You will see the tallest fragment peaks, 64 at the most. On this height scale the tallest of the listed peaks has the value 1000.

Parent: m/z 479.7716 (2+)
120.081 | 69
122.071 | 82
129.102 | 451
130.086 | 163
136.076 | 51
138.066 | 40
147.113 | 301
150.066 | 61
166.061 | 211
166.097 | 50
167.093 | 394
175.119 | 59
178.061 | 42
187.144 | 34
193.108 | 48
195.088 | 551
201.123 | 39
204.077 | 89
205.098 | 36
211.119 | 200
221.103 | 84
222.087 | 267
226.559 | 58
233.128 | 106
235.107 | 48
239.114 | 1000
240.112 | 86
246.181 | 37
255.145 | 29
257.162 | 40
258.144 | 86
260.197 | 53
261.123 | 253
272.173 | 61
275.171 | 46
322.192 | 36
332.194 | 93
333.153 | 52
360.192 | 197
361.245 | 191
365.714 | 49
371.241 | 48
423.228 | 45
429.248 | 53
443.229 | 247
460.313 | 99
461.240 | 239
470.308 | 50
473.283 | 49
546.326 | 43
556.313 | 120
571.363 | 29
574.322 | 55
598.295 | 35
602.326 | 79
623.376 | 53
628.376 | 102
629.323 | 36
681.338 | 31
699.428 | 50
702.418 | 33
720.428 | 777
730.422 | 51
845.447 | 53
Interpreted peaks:
ion	m/z
y1-18	129.102
y1-17	130.086
immonium Y	136.076
y1	147.113
a2	211.119
b2-18	221.103
b2	239.114
y2	260.197
PYV internal	360.192
y3	361.245
y7(2+)	429.248
y4	460.313
PYVT internal	461.240
PYVTI internal	574.322
b5	598.295
y5	623.376
b6-18	681.338
y6-18	702.418
y6	720.428
Plausible peptides:
#1 THPYVTIK | 99%
Mods: none
Chemical formula: C45H71N11O12
Calculated mass: 957.5284 Da
Error: +0.3 ppm
Bond coverage: 7 of 7
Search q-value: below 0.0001
Organism: Fervidobacterium pennivorans
Precursor neutral mass: 957.529 Da
Cleavage: one end was not made by the enzyme

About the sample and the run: The sample was prepared from Fervidobacterium pennivorans DSM 9078. Experimental condition: strain: DSM 9078; genome: CP003260. Protein digestion was performed with trypsin. Acquisition instrument: Orbitrap Exploris 480.